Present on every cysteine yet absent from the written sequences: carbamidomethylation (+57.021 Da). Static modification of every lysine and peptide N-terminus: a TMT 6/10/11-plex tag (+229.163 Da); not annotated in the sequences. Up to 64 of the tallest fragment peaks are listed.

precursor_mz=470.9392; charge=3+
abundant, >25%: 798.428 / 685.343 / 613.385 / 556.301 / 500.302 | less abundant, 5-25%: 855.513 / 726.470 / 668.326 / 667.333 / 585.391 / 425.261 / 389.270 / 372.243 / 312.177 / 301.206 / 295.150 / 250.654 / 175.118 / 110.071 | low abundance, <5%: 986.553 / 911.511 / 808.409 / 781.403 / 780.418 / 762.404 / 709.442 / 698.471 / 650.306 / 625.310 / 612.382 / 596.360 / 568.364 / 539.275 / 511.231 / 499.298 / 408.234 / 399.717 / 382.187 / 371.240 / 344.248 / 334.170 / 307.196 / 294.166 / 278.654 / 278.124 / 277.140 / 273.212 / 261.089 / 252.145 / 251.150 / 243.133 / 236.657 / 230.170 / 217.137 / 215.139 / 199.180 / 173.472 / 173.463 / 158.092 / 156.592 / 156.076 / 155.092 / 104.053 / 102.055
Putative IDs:
1. AAQLLEMIHR - 0.99
Monoisotopic mass: 1409.8016 Da
Precursor mass error: -4.1 ppm
Cleavages seen: 9 of 9
Protein: Mitochondrial GTPase 2-like protein (CTHT_0030040, G0S8I8)
Protein's organism: Chaetomium thermophilum
Measured neutral mass: 1409.796 Da
Labelled peaks:
  175.12 y1+
  312.18 y2+
  156.59 y2++
  425.26 y3+
  556.30 y4+
  278.65 y4++
  685.34 y5+
  798.43 y6+
  399.72 y6++
  911.51 y7+
  301.21 b1+
  372.24 b2+
  500.30 b3+
  613.39 b4+
  726.47 b5+
  855.51 b6+
  986.55 b7+
  158.09 y1-NH3+
  294.17 y2-H2O+
  295.15 y2-NH3+
  408.23 y3-NH3+
  539.28 y4-NH3+
  667.33 y5-H2O+
  334.17 y5-H2O++
  780.42 y6-H2O+
  781.40 y6-NH3+
  596.36 b4-NH3+
  709.44 b5-NH3+
  273.21 a1+
  344.25 a2+
  585.39 a4+
  698.47 a5+
  215.14 int(LE-CO)
  243.13 int(LE)
  251.15 int(IH)
  261.09 int(EM)
  382.19 int(MIH)
  511.23 int(EMIH)
  102.06 imm E
  104.05 imm M
  110.07 imm H
  230.17 tag ion

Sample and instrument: The analysed material came from Thermochaetoides thermophila. Sample conditions: strain: CGMCC 3.17990; material: mycelium; medium: CCM medium; time: 3 days growth; temperature: 30, 50 and 55 °C mixed in one TMT set; fraction: 6. The digesting enzyme was trypsin. The fragmentation method was HCD, and the measurements were made on Q Exactive Plus.